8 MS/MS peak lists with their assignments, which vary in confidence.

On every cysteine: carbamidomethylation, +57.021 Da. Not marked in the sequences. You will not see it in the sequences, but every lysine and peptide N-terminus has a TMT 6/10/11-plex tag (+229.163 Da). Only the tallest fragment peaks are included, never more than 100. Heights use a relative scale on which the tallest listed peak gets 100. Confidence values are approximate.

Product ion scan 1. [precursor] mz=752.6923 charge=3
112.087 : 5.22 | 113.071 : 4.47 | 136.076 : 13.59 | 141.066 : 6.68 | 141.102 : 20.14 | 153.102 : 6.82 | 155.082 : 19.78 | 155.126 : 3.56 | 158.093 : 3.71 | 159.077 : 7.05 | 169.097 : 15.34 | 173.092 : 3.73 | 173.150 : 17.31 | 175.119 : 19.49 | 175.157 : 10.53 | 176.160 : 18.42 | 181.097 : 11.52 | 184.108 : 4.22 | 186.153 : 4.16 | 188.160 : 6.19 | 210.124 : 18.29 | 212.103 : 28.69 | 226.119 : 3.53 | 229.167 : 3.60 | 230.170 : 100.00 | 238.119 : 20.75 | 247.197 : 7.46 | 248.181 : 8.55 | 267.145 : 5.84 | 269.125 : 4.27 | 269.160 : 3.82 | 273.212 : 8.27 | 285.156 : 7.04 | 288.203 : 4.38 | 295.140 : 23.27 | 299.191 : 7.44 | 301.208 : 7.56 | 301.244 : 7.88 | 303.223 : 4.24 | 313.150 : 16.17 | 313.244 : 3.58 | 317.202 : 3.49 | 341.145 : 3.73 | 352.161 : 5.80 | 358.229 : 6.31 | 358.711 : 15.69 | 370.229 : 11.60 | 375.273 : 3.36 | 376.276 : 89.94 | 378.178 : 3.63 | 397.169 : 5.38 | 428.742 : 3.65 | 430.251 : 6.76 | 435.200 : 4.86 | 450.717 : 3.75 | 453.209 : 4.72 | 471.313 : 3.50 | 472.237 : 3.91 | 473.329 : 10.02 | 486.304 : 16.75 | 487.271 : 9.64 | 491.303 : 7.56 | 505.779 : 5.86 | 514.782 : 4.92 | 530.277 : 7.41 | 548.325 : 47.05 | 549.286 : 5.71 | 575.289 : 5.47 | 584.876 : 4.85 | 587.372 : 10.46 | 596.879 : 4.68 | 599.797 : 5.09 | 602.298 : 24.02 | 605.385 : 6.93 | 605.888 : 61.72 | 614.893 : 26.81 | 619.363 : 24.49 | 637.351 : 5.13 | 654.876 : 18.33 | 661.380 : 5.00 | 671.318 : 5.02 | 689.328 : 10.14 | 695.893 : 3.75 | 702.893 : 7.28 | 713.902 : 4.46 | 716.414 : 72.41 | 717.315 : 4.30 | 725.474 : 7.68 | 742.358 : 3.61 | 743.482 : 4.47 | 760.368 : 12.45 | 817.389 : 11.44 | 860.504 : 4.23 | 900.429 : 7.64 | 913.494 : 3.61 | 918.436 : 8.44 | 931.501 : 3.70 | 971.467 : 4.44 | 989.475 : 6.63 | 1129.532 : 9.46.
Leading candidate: no reliable match

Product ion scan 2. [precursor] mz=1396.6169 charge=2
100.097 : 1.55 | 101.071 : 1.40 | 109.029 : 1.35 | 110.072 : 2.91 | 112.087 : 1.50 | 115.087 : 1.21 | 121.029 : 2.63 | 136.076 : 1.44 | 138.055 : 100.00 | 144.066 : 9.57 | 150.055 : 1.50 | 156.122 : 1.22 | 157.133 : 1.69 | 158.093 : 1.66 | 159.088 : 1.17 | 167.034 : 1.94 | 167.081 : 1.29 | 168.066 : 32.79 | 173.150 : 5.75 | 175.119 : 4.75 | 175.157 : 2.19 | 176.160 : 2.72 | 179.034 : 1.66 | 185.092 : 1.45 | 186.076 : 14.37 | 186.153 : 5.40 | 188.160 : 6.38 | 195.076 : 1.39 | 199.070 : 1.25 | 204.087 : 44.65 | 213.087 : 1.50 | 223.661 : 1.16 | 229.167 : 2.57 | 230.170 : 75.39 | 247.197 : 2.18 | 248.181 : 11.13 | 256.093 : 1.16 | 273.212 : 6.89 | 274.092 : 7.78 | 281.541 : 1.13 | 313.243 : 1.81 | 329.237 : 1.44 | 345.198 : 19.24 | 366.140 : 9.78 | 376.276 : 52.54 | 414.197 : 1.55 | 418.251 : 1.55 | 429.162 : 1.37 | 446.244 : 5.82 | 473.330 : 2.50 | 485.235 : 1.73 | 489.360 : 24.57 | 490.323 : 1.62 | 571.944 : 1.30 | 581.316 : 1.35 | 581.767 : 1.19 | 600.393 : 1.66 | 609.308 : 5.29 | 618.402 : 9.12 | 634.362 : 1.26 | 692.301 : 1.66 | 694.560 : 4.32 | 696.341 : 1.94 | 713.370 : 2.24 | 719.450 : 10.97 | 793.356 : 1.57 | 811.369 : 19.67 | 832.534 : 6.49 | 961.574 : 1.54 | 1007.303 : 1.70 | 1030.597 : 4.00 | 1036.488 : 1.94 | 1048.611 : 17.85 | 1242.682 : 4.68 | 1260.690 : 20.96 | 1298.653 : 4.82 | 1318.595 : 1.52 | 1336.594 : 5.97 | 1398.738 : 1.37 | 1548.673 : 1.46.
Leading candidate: DTYSDRS[+79.9663]GSSS[+79.9663]PDSEITELK (about even, 40%); or DTYSDRSGS[+79.9663]SS[+79.9663]PDSEITELK (less likely, 25%); or DTYSDRSGSS[+79.9663]S[+79.9663]PDSEITELK (less likely, 25%)
Annotation (top candidate):
112.09	immonium R-NH3
136.08	immonium Y
230.17	whole tag
345.20	b1
376.28	y1
418.25	a2
429.16	PDSE internal
446.24	b2
489.36	y2
581.32	a3
600.39	y3-H2O
609.31	b3
618.40	y3
696.34	b4
719.45	y4
793.36	b5-H2O
811.37	b5
832.53	y5
961.57	y6
1030.60	y7-H2O
1036.49	b7-H3PO4
1048.61	y7
1242.68	y9-H2O
1260.69	y9

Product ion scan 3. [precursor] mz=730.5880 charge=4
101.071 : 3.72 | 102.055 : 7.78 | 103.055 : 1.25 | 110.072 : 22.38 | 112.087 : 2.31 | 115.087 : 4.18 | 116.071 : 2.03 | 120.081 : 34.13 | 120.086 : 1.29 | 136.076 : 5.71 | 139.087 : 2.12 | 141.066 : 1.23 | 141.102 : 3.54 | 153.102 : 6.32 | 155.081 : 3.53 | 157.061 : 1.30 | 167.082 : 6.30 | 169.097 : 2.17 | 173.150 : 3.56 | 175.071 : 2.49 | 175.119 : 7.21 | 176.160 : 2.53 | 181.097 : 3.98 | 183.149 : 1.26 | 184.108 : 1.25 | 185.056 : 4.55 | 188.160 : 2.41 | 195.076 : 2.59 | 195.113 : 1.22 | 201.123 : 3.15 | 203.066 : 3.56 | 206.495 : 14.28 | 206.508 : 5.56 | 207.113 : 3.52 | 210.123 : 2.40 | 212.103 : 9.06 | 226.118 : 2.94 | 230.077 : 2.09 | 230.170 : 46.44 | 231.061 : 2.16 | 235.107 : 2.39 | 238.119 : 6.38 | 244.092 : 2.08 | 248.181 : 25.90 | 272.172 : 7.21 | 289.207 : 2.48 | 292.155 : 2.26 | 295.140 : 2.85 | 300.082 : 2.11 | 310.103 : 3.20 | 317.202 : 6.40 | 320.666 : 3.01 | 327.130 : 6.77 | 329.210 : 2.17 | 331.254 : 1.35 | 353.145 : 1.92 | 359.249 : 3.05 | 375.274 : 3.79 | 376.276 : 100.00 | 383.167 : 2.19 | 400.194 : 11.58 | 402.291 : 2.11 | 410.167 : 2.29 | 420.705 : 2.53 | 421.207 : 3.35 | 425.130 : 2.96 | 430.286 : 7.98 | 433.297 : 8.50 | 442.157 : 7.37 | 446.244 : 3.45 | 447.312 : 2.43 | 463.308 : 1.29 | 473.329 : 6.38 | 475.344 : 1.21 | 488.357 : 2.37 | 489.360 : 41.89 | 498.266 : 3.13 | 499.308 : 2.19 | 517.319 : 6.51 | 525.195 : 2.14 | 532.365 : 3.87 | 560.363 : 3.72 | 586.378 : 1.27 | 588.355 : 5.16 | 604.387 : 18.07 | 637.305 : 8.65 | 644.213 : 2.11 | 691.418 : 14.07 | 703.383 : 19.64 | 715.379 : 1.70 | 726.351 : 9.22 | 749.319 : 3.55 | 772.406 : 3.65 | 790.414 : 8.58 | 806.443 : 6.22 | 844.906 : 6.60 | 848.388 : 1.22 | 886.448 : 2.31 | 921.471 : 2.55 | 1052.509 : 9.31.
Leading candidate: SISADSFDQRDPGT[+79.9663]PN[+0.9840]DDSDIK (highly likely, 85%); or SISADSFDQRDPGT[+79.9663]PNDDSDIK via the M+1 peak (less likely, 5%)
Molecular formula: C113[13C]8H190N29[15N]2O50P; Monoisotopic mass: 2918.3225 Da; Order not fixed by the main ion series: F7-D8, Q9-D11, P12-N16
Annotation (top candidate):
101.07	immonium Q
112.09	immonium R-NH3
120.08	immonium F
155.08	PG internal
175.07	DS-CO internal
185.06	DS-H2O internal
201.12	IS internal
203.07	DS internal
207.11	SF-CO internal
230.17	whole tag
231.06	N[+0.9840]D internal
235.11	SF internal
244.09	DQ internal
289.21	a1
317.20	b1
359.25	y1-NH3
376.28	y1
400.19	DQR internal
402.29	a2
430.29	b2
489.36	y2
499.31	b3-H2O
517.32	b3
560.36	a4
586.38	y3-H2O
588.36	b4
604.39	y3
637.31	y10-H3PO4²⁺
691.42	y4
703.38	b5
726.35	b11²⁺
772.41	b6-H2O
790.41	b6
806.44	y5
844.91	b14-H3PO4²⁺
921.47	y6
1052.51	b8

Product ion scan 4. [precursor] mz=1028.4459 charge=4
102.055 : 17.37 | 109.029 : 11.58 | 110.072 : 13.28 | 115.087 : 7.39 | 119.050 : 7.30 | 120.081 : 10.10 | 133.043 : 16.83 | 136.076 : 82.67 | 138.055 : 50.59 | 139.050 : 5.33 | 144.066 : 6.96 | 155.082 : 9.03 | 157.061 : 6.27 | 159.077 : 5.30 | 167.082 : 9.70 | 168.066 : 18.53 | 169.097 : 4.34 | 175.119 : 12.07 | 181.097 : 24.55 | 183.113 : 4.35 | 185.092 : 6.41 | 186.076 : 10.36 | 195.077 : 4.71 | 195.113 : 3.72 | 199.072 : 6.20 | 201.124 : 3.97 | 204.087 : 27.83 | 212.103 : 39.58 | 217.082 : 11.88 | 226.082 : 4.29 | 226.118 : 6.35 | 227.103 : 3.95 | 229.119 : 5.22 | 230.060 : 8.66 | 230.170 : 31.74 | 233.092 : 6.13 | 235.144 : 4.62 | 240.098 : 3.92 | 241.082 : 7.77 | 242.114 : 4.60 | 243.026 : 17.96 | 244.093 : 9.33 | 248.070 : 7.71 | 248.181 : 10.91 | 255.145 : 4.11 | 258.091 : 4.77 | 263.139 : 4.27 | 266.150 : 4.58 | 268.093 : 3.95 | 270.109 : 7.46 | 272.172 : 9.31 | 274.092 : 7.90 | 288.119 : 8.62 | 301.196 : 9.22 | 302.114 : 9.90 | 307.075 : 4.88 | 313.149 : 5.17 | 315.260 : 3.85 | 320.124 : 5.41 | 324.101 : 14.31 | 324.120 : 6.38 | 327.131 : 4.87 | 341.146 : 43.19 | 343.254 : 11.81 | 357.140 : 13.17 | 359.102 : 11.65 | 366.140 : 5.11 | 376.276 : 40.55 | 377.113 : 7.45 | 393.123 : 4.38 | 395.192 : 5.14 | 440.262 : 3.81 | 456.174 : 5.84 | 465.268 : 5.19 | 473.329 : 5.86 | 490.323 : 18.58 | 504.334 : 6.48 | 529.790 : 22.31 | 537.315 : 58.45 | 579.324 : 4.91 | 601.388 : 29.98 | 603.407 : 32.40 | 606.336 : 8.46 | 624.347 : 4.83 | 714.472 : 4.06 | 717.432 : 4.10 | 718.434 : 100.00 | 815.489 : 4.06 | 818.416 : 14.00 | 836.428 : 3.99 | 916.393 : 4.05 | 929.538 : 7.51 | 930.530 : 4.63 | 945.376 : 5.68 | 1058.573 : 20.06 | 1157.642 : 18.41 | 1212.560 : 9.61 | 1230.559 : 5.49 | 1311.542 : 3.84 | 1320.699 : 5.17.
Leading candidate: no confident match

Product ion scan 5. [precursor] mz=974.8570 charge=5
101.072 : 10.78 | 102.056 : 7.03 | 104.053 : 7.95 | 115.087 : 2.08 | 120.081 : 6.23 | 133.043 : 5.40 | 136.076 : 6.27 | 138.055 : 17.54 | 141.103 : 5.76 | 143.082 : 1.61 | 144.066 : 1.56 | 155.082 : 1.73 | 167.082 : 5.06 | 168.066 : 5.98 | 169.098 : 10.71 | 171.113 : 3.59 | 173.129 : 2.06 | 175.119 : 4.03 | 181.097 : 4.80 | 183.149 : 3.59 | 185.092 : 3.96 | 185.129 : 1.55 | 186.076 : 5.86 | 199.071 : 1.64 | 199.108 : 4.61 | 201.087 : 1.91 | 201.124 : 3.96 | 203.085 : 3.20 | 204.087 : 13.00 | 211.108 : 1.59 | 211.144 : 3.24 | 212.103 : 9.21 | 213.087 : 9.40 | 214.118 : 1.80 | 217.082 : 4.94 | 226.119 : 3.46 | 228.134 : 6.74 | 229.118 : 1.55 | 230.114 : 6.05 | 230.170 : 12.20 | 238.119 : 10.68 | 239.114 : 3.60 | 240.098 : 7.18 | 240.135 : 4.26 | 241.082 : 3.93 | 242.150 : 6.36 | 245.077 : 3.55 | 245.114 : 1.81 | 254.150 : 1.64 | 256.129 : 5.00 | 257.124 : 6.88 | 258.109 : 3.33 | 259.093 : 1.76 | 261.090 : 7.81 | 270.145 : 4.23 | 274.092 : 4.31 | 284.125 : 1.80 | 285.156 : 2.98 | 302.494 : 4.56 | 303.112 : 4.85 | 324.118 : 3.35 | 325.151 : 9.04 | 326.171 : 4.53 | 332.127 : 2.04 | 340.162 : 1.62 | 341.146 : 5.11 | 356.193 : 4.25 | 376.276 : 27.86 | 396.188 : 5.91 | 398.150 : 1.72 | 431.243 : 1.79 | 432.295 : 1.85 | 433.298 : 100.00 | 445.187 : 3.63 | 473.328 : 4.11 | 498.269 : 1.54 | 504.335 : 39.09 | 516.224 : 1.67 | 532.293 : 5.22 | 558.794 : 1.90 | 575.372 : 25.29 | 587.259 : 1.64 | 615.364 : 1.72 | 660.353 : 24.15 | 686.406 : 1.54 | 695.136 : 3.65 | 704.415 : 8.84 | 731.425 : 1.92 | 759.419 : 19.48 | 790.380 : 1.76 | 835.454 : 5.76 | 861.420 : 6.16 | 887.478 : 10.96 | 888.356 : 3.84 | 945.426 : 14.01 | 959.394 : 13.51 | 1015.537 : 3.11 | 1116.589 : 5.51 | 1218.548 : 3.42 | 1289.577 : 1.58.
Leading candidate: none found

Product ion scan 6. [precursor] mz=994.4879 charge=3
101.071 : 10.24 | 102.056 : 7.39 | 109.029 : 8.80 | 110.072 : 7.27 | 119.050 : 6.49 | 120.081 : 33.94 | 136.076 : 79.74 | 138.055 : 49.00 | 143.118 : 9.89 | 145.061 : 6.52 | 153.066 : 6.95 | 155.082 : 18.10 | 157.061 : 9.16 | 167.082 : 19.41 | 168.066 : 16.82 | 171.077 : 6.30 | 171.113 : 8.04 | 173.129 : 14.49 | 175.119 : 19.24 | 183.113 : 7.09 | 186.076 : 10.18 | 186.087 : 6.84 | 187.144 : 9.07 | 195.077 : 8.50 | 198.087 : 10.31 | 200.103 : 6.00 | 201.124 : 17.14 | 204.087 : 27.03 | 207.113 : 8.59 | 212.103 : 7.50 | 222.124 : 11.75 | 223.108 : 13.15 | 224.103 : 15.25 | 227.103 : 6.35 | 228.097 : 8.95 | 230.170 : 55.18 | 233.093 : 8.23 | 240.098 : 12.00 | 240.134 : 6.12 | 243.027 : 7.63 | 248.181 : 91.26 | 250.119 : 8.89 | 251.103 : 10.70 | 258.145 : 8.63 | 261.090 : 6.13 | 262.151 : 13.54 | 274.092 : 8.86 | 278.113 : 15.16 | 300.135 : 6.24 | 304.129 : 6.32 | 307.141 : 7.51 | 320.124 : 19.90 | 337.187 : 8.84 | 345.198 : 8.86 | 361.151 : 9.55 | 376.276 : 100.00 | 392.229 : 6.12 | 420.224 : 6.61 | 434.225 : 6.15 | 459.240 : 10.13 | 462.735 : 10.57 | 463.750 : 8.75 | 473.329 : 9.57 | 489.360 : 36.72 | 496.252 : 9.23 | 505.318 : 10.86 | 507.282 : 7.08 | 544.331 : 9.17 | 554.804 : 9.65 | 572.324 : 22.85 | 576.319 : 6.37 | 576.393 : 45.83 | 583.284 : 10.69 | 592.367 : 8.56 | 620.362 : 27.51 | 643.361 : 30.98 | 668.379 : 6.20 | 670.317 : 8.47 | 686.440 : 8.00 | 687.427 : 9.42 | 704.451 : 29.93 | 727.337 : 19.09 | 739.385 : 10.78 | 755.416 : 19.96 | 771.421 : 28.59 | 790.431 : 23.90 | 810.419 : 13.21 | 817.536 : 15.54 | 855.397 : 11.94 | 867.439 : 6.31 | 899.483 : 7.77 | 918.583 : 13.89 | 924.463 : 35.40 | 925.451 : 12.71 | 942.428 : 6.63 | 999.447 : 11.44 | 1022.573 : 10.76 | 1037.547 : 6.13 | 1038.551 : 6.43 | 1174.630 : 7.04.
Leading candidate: DNLAQQS[+79.9663]FNMEQANYTIQSLK (highly likely, 95%)
Molecular formula: C120[13C]8H204N31[15N]2O44PS; Monoisotopic mass: 2980.4407 Da; Order not fixed by the main ion series: S7-Y15
Annotation:
101.07	immonium Q
102.06	immonium E
120.08	immonium F
136.08	immonium Y
230.17	whole tag
345.20	b1
376.28	y1
459.24	b2
489.36	y2
544.33	a3
572.32	b3
576.39	y3
643.36	b4
686.44	y4-H2O
687.43	y4-NH3
704.45	y4
771.42	b5
817.54	y5
899.48	b6
918.58	y6

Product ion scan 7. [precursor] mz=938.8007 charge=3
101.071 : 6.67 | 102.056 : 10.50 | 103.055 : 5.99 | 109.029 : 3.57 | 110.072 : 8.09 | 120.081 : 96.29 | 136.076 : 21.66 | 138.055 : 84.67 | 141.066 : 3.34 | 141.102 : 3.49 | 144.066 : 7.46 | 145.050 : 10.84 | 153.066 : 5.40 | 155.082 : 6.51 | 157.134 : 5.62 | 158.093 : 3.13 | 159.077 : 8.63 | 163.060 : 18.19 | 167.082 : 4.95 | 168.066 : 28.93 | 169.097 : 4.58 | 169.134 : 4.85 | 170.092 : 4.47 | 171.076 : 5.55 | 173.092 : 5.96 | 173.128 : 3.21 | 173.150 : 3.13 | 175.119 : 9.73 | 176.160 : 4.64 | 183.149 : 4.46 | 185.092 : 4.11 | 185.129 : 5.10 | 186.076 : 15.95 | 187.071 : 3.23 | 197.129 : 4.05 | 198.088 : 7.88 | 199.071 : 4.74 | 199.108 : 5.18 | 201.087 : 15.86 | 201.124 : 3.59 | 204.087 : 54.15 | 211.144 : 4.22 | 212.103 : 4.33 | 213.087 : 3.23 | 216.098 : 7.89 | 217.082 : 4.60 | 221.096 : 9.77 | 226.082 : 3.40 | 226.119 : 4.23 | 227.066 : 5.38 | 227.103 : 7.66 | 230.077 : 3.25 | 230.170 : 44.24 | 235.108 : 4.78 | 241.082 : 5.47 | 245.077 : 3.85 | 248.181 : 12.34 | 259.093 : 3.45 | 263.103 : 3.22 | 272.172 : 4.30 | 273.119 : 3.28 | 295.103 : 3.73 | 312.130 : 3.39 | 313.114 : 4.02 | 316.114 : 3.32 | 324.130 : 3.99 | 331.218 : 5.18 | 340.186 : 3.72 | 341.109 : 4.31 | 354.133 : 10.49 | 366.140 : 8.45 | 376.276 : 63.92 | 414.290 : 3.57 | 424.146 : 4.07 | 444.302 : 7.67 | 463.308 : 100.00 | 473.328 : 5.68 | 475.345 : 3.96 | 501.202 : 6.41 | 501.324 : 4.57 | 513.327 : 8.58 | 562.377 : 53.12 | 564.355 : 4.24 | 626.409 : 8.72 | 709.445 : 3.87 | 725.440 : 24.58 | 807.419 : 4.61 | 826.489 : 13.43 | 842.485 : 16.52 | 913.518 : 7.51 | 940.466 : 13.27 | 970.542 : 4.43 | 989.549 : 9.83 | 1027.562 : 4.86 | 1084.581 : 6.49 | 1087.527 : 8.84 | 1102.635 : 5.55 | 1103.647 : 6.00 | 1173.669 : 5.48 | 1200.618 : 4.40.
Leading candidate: TIS[+79.9663]LTDFLAEDGGTGGGSTYVSK (highly likely, 90%); or TISLT[+79.9663]DFLAEDGGTGGGSTYVSK (less likely, 5%)
Molecular formula: C114[13C]8H195N26[15N]2O45P; Monoisotopic mass: 2813.3778 Da; Order not fixed by the main ion series: S3-D6, A9-T14
Annotation (top candidate):
102.06	immonium E
120.08	immonium F
136.08	immonium Y
141.07	GT-H2O internal
157.13	LA-CO internal
159.08	GT internal
173.09	AE-CO internal
185.13	LA internal
198.09	GGT-H2O internal
199.07	TD-H2O internal
201.09	AE internal
216.10	GGT internal
217.08	TD internal
227.07	ED-H2O internal
230.08	DGG internal
230.17	whole tag
235.11	DF-CO internal
245.08	ED internal
263.10	DF internal
273.12	GGTG internal
316.11	AED internal
331.22	b1
376.28	y1
444.30	b2
463.31	y2
513.33	b3-H3PO4
562.38	y3
626.41	b4-H3PO4
725.44	y4
807.42	b5-H2O
826.49	y5
842.49	b6-H3PO4
913.52	y6
940.47	b6
970.54	y7
989.55	b7-H3PO4
1027.56	y8
1084.58	y9
1087.53	b7
1102.64	b8-H3PO4
1103.65	b8-H3PO4 M+1
1173.67	b9-H3PO4
1200.62	b8

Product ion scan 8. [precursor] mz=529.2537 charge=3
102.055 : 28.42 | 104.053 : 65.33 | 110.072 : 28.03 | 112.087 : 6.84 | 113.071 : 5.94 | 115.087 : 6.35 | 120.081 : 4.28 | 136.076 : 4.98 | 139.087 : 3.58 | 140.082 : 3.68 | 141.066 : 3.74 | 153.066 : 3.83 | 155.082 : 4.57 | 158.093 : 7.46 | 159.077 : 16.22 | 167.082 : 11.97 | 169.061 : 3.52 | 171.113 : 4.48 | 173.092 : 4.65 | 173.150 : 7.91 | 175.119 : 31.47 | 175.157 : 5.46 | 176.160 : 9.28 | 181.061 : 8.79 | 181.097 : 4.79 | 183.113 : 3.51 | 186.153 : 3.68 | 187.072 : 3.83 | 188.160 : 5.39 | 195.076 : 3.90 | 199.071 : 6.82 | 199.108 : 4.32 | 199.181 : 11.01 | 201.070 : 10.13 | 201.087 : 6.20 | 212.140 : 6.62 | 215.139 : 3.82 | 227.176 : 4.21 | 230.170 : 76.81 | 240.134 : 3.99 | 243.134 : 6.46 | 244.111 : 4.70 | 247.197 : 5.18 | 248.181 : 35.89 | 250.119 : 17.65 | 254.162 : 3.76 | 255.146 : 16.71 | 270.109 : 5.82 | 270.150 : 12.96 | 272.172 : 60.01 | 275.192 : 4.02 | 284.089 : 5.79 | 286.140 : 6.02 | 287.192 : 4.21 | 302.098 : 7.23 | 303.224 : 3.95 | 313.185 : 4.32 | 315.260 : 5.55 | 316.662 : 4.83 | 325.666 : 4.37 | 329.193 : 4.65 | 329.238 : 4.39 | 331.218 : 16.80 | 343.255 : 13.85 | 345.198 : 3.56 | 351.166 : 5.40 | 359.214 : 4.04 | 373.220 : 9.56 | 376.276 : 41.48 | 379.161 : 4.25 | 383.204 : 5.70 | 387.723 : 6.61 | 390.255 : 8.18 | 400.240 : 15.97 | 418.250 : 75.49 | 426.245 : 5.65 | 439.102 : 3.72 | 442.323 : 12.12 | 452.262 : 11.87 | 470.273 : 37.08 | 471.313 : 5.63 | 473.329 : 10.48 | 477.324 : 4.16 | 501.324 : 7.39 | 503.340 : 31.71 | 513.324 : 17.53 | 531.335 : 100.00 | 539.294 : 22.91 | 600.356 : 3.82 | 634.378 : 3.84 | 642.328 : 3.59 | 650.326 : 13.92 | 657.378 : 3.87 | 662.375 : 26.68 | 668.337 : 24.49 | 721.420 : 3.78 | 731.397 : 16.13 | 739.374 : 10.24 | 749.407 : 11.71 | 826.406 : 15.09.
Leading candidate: TSLMSAES[+79.9663]PTPR (almost certain, 99%)
Molecular formula: C60[13C]4H110N16[15N]O25PS; Monoisotopic mass: 1584.7422 Da; Order not fixed by the main ion series: A6-S8
Annotation:
102.06	immonium E
104.05	immonium M
112.09	immonium R-NH3
141.07	SA-H2O internal
158.09	y1-NH3
159.08	SA internal
171.11	PT-CO internal
173.09	AE-CO internal
175.12	y1
181.10	PT-H2O internal
199.11	PT internal
201.09	AE internal
230.17	whole tag
254.16	y2-H2O
255.15	y2-NH3
270.15	y5-H3PO4²⁺
272.17	y2
303.22	a1
331.22	b1
373.22	y3
390.26	a2
400.24	b2-H2O
418.25	b2
452.26	y4-H2O
470.27	y4
503.34	a3
513.32	b3-H2O
531.34	b3
539.29	y5-H3PO4
634.38	a4
662.38	b4
668.34	y6-H3PO4
721.42	a5
731.40	b5-H2O
739.37	y7-H3PO4
749.41	b5
826.41	y8-H3PO4

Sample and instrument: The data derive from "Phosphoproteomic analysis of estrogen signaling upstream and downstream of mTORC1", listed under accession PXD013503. Species: Homo sapiens. The study examines how estrogen signaling in breast cancer cells acts upstream and downstream of mTORC1 by comparing phosphoproteomes of cells treated with estrogen alone or with estrogen plus the mTOR inhibitor rapamycin. The samples were TMT-labelled and pooled, and each run holds all conditions mixed. Mass spectrometer: Q Exactive.